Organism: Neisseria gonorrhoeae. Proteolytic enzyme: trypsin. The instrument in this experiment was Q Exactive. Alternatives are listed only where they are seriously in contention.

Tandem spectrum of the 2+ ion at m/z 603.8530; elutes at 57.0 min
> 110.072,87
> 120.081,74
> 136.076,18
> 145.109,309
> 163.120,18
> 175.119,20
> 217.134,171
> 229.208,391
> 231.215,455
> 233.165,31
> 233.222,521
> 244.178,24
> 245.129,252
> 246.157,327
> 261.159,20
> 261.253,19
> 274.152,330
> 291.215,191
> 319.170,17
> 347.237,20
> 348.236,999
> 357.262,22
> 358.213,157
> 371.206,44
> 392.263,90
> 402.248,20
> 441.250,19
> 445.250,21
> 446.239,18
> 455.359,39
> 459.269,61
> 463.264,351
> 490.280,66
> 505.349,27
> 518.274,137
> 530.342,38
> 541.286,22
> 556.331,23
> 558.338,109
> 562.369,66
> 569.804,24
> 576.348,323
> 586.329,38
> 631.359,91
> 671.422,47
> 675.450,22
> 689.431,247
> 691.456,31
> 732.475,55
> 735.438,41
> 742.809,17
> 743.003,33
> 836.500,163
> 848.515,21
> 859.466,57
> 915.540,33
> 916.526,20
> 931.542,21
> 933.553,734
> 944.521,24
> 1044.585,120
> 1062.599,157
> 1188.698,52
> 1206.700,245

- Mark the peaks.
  [(120.081, "immonium F"), (145.109, "intact tag"), (217.134, "internal PF-CO"), (233.165, "internal FL-CO"), (245.129, "internal PF"), (246.157, "a1"), (261.159, "internal FL"), (274.152, "b1"), (291.215, "y1"), (348.236, "y2"), (358.213, "internal PFL"), (371.206, "b2"), (445.250, "y3-H2O"), (446.239, "y3-NH3"), (463.264, "y3"), (490.280, "a3"), (518.274, "b3"), (558.338, "y4-H2O"), (576.348, "y4"), (631.359, "b4"), (671.422, "y5-H2O"), (689.431, "y5"), (836.500, "y6"), (859.466, "b6"), (915.540, "y7-H2O"), (916.526, "y7-NH3"), (933.553, "y7"), (1206.700, "prec")]

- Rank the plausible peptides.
  [iTRAQ4plex]-EPFLIDGK[iTRAQ4plex]
Estimated probability: 99%

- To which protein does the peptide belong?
  Phosphogluconate dehydratase (ilvD_2, A0AB74EB11), residues 389 to 396 (not unique: other genes encoding it, 2).

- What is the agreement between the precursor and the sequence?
  A theoretical m/z of 603.8523 puts the error at +1.2 ppm.

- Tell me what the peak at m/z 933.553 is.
  The peak at m/z 933.553 is assigned to y7, which represents the last 7 residues (PFLIDGK), charge 1+.